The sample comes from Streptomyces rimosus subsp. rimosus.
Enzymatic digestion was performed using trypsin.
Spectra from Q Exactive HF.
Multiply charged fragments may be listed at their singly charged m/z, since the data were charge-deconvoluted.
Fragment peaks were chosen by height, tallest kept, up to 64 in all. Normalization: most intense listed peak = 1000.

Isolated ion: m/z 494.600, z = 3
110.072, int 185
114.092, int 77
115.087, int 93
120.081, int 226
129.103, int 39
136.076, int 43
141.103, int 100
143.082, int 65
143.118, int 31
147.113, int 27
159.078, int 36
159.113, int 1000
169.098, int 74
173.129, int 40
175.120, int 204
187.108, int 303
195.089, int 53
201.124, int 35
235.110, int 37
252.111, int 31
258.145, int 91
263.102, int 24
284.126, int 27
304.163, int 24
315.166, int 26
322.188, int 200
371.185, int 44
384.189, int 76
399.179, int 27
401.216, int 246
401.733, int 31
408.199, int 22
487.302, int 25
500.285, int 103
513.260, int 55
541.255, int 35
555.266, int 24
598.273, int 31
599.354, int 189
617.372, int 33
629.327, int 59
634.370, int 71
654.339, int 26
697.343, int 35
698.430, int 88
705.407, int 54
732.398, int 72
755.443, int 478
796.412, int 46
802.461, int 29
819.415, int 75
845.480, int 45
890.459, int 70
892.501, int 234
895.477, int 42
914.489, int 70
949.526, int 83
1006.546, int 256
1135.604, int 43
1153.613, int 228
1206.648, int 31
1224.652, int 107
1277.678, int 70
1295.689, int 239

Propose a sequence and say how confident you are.
SVAAFGGHGVVVPER (near certain, 99%)

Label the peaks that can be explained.
| m/z | ion |
|---|---|
| 110.07 | imm. H |
| 115.09 | int AA-CO |
| 120.08 | imm. F |
| 143.08 | int AA |
| 159.11 | a2 |
| 169.10 | b2-H2O |
| 175.12 | y1 |
| 187.11 | b2 |
| 195.09 | int GH |
| 252.11 | int GGH |
| 258.15 | b3 |
| 304.16 | y2 |
| 384.19 | y3-NH3 |
| 399.18 | int FGGH |
| 401.22 | y3 |
| 500.29 | y4 |
| 599.35 | y5 |
| 654.34 | b14^2+ |
| 755.44 | y7 |
| 892.50 | y8 |
| 949.53 | y9 |
| 1006.55 | y10 |
| 1135.60 | y11-H2O |
| 1153.61 | y11 |
| 1206.65 | y12-H2O |
| 1224.65 | y12 |
| 1277.68 | y13-H2O |
| 1295.69 | y13 |

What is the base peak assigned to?
The ion at m/z 159.113 is a2, corresponding to the first 2 residues (SV), charge 1+, minus CO.

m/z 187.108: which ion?
The ion at m/z 187.108 is b2, corresponding to the first 2 residues (SV), charge 1+.

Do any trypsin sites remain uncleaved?
None were missed.

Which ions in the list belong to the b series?
b2, b3 and b14.